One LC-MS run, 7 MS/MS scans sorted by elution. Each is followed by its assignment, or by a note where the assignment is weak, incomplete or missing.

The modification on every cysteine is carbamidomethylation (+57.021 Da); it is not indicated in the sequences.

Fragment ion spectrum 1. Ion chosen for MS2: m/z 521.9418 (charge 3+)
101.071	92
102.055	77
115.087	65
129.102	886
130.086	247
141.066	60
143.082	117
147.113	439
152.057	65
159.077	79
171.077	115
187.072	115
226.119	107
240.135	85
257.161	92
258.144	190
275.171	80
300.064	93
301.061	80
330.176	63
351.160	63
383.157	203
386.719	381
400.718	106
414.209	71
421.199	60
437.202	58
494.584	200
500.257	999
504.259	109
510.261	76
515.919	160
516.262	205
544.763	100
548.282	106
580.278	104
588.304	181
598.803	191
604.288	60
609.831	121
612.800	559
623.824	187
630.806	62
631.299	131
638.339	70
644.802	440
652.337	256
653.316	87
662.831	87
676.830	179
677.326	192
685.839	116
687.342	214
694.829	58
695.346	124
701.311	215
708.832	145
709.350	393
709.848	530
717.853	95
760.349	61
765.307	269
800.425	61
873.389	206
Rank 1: (ac)-AGRGGAARPNGPAAGNK, probability 70%
What each peak is: {"147.113": "y1", "171.077": "b2", "504.259": "b11^2", "588.304": "b13^2", "623.824": "b14^2", "652.337": "b15^2", "709.350": "b16^2", "129.102": "y1-18", "130.086": "y1-17", "143.082": "a2", "516.262": "prec-17^3", "709.848": "b16^2+i"}

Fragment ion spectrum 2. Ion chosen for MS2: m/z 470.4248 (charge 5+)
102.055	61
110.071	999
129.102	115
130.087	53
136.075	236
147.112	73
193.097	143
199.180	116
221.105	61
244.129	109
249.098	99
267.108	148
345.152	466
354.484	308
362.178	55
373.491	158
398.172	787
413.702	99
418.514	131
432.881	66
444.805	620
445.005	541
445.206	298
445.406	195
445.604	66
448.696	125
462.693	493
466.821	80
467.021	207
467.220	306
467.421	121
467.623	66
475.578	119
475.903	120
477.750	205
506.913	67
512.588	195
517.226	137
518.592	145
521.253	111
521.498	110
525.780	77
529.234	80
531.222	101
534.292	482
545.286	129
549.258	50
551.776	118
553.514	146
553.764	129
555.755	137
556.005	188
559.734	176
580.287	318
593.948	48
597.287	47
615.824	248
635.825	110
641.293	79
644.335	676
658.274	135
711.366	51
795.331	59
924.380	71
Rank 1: unknown

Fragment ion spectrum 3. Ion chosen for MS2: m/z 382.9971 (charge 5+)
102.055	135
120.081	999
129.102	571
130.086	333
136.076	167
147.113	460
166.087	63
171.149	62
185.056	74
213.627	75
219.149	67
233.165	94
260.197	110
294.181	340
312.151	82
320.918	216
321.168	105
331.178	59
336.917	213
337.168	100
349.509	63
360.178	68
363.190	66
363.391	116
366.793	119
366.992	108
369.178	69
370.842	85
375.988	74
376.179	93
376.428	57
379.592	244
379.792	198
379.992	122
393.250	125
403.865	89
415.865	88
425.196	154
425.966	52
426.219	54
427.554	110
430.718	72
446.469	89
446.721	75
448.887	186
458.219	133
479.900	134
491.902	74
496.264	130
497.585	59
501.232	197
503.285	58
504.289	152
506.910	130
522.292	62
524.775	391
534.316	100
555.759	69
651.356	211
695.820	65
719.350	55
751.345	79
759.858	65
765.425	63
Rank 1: no reliable match

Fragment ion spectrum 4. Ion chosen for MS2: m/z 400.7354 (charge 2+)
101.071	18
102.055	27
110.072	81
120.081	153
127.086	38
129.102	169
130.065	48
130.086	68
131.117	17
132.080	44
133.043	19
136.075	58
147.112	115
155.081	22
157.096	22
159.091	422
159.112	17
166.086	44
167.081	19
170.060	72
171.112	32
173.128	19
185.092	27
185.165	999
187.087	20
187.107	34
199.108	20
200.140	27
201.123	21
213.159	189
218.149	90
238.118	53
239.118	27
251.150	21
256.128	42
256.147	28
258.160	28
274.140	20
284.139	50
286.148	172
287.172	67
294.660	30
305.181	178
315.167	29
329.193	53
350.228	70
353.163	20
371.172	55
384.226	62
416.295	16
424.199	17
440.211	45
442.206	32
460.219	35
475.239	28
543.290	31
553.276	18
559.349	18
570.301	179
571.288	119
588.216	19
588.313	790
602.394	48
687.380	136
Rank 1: LVWPSAK, probability 80%
What each peak is: {"147.112": "y1", "218.149": "y2", "305.181": "y3", "588.313": "y5", "294.660": "y5^2", "687.380": "y6", "213.159": "b2", "129.102": "y1-18", "130.086": "y1-17", "200.140": "y2-18", "201.123": "y2-17", "287.172": "y3-18", "384.226": "y4-18", "570.301": "y5-18", "571.288": "y5-17", "286.148": "y5-17^2", "185.165": "a2", "157.096": "internal-PS-28", "167.081": "internal-PS-18", "185.092": "internal-PS", "238.118": "internal-PSA-18", "256.128": "internal-PSA", "284.139": "internal-WP", "353.163": "internal-WPS-18", "371.172": "internal-WPS", "442.206": "internal-WPSA", "159.091": "Imm-W"}

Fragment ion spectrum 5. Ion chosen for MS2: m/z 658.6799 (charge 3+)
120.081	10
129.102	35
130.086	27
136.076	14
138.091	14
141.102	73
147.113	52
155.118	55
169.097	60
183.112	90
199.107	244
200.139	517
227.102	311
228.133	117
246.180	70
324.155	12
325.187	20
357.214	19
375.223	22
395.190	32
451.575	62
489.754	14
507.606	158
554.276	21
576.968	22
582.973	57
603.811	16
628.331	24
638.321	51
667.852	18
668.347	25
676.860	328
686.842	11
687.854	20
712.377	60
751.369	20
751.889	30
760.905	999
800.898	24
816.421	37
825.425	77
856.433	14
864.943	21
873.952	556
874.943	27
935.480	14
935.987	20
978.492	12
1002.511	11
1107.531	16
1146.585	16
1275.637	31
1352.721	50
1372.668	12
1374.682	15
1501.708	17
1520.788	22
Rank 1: no reliable match

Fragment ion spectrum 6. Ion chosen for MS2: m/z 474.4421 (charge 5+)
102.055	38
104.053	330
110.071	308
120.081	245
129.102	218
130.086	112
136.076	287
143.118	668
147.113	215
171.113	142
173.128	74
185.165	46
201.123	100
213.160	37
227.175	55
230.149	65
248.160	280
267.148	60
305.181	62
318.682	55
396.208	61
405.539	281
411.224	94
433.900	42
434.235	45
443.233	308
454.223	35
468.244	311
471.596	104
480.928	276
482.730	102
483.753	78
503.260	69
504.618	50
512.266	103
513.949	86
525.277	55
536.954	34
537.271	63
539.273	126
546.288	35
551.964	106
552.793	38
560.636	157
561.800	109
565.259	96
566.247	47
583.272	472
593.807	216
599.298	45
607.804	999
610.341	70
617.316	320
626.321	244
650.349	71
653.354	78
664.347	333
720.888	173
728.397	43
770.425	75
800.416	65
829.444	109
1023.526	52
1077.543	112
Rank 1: no reliable match

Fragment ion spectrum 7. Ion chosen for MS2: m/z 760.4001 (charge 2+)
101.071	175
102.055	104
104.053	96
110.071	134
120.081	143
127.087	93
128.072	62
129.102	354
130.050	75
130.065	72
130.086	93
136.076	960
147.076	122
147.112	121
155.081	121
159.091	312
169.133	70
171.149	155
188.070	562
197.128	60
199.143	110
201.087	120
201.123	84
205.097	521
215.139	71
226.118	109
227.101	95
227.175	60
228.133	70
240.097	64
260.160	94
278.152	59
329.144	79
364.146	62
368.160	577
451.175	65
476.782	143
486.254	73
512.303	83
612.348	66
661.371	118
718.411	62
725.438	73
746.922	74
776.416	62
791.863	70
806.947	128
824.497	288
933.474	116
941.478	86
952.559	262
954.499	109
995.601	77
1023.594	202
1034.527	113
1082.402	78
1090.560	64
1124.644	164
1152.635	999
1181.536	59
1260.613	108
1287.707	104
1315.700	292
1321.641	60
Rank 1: no confident match

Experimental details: The sample was taken from Homo sapiens. Conditions of this sample: material: brain; extract: sarkosyl-insoluble fraction; method: label-free LC-MS/MS, Q Exactive Plus. The enzyme used for digestion was trypsin. MS/MS fragmentation: HCD.